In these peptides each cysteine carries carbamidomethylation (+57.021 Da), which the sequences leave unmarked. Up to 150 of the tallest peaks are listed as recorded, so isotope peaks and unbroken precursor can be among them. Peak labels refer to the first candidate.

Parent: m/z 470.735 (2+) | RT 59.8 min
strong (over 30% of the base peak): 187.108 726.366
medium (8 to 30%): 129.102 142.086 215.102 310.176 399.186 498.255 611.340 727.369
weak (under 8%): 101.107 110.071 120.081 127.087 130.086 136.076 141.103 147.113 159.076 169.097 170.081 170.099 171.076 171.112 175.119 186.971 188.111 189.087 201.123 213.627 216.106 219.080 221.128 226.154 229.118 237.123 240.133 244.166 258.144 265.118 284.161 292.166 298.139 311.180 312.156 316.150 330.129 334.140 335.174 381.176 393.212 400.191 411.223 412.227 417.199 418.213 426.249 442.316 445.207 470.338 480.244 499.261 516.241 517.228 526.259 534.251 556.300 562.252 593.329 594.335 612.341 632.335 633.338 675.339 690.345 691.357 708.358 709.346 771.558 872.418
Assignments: imm K 101.107, y1-H2O 129.102, y1-NH3 130.086, imm Y 136.076, y1 147.113, ST-H2O internal 171.076, a2 187.108, a2 13C 188.111, ST internal 189.087, LS internal 201.123, b2 215.102, b2 13C 216.106, DL internal 229.118, TY-CO internal 237.123, TY internal 265.118, y2-H2O 292.166, DLS-H2O internal 298.139, y2 310.176, y2 13C 311.180, DLS internal 316.150, b3 330.129, y3-H2O 393.212, y3 411.223, y3 13C 412.227, DLST internal 417.199, y4-H2O 480.244, y4 498.255, y4 13C 499.261, y5-H2O 593.329, y5 611.340, y5 13C 612.341, y6-H2O 708.358, y6-NH3 709.346, y6 726.366, y6 13C 727.369
Rank 1: DVDLSTYK, near certain, 99%
Formula: C41H65N9O16 | Calculated monoisotopic mass: 939.4549 Da | Explained intensity: 78% | Source protein: Glutathione peroxidase (SHCRBa_048_E15_F_160, A0A059Q2U8) | Residues: 22-29

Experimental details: Enzymatic digestion was performed using trypsin. Run on Q Exactive.